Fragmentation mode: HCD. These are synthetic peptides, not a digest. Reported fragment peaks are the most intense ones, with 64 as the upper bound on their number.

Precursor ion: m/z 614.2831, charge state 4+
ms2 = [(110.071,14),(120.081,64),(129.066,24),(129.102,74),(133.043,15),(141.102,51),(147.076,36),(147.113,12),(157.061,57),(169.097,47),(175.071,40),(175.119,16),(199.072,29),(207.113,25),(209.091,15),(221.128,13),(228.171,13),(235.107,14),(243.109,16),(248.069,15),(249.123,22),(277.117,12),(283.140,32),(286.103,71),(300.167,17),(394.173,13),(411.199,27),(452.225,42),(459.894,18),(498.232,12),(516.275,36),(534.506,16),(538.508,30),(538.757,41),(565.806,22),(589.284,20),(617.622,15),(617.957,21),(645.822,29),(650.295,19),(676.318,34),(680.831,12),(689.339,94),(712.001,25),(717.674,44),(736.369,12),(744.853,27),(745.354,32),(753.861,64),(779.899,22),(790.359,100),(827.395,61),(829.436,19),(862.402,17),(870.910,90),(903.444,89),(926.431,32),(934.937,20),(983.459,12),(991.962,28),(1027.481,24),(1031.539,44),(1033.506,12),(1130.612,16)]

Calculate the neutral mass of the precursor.
2453.103 Da, where the mass equals 4 times (m/z − 1.00728).

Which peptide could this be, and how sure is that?
SSEPANQSFESC(cam)VKINSHNYR (99%)

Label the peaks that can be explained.
y6 at 790.359, y11^2 at 689.339, y14^2 at 870.910, y7 at 903.444, b3-H2O at 286.103, y12^2 at 753.861, F immonium at 120.081, y13^2 at 827.395, b2-H2O at 157.061, int PA-CO at 141.102, int PA at 169.097, y18^3 at 717.674, y8 at 1031.539, y3 at 452.225, y18^4+i at 538.757, b2 at 175.071, y8^2 at 516.275, a2 at 147.076, y5 at 676.318, y12-NH3^2 at 745.354, y15-NH3^2 at 926.431, int PAN at 283.140, y18^4 at 538.508, y10^2 at 645.822, y16^2 at 991.962, y12-H2O^2 at 744.853, int PANQ at 411.199, int SF-CO at 207.113, y17^2 at 1027.481, y9^2 at 565.806, int FE-CO at 249.123, y4 at 589.284, y15^2 at 934.937, y11^3 at 459.894, y14-NH3^2 at 862.402, int NQ at 243.109, y1 at 175.119, y9 at 1130.612, int SC(cam) at 248.069, C(cam) immonium at 133.043, int SF at 235.107, H immonium at 110.071, int VK at 228.171, int PANQS at 498.232, y11-NH3^2 at 680.831, int FE at 277.117